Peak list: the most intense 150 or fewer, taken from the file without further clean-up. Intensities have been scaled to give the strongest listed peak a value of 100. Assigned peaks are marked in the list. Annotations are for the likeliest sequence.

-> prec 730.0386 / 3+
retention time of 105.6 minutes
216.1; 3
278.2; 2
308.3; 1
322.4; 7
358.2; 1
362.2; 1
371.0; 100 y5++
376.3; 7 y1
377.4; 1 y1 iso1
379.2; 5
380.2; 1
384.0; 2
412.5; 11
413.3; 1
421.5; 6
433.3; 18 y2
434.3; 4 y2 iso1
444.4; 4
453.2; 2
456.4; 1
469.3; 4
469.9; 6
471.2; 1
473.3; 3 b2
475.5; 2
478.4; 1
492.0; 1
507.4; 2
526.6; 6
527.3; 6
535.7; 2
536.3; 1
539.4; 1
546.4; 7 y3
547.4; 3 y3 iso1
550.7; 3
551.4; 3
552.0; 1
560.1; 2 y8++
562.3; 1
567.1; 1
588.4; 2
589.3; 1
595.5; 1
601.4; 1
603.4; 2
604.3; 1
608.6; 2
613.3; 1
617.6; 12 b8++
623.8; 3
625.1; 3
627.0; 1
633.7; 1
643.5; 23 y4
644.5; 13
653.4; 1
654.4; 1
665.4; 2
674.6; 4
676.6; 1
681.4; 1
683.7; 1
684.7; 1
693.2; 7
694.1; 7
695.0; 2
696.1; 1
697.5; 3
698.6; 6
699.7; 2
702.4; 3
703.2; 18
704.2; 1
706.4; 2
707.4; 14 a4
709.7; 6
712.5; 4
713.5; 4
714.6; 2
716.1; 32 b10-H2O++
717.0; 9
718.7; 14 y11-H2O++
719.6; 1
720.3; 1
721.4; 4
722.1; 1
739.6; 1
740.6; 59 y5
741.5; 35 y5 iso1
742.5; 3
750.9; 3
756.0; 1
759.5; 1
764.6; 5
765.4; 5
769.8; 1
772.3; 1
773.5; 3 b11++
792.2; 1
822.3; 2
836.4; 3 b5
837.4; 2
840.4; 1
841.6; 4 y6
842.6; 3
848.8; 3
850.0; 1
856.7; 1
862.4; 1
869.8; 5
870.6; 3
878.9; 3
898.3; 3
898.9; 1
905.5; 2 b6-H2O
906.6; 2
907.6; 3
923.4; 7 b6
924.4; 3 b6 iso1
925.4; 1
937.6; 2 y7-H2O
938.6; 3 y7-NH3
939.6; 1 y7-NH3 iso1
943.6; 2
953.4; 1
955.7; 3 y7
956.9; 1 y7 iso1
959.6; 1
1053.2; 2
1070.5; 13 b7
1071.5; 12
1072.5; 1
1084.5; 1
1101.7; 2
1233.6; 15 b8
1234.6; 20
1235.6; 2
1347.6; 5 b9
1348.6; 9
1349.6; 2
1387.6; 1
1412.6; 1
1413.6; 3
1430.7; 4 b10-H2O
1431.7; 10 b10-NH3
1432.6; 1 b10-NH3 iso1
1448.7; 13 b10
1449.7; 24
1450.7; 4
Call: (+229.16)-QDDM(+15.99)TSFYNTPPLGK(+229.16)
Conf.: very high, 99%
Elemental formula: C91[13C]8H152N20[15N]2O31S | Calculated monoisotopic mass: 2187.0924 Da | Intensity explained: 54% | Bonds covered: 11 of 14 | Protein: Phosphorylase b kinase regulatory subunit beta (PHKB, Q93100) | Protein positions: 1048-1062 | Taxon: Homo sapiens | Residues the ladder does not order: Q1-D2, D3-T5

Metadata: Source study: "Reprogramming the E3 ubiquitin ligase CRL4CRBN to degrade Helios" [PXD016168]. Species sampled: Homo sapiens. Recorded for this sample: run type: fraction series; strain: Jurkat; material: cells; health: T-cell acute lymphoblastic leukemia cell line; time: 4 hours; tmt channels: vehicle (DMSO) x3, ALV1 1 µM, ALV2 1 µM; fraction: 22. Digestion: trypsin. Run on Orbitrap Fusion Lumos, fragmented with CID. Low-resolution MS/MS; allow 0.5 m/z on fragment masses.